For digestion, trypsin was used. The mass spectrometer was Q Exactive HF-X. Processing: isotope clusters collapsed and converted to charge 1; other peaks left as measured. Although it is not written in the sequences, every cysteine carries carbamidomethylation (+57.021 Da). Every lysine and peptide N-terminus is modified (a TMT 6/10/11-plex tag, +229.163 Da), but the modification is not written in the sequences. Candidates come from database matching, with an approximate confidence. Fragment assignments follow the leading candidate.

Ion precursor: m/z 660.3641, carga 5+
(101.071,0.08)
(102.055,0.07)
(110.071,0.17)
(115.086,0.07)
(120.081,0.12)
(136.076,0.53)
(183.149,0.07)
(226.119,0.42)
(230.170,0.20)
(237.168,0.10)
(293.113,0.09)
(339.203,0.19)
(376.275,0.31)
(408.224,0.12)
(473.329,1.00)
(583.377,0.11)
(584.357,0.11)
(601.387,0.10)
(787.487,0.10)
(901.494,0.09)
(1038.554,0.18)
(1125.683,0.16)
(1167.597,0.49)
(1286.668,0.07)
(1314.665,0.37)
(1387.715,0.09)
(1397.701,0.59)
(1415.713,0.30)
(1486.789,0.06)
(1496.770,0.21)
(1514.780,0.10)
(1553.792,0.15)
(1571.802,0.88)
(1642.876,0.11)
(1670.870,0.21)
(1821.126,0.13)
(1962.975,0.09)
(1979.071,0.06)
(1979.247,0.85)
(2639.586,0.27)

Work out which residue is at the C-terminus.
Lysine, symbol K.

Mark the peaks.
y2: 473.329
b13: 1571.802
b11-H2O: 1397.701
Imm-Y: 136.076
b9: 1167.597
internal PQ: 226.119
b10: 1314.665
y1: 376.275
b11: 1415.713
b12-H2O: 1496.770
b14: 1670.870
intact tag: 230.170
internal LPQ: 339.203
b8: 1038.554
Imm-H: 110.071
y8: 1125.683
b13-H2O: 1553.792
Imm-F: 120.081
y3-NH3: 584.357
a14: 1642.876
y3-H2O: 583.377
b12: 1514.780
y5: 787.487
y3: 601.387
y2²⁺: 237.168
b7: 901.494
b16: 1962.975
a11: 1387.715
internal YE: 293.113
Imm-Q: 101.071
a10: 1286.668
Imm-E: 102.055
a12: 1486.789

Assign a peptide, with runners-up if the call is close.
{"AGVSQQTHEFTVGVYEPLPQLSVQPK": "almost certain"}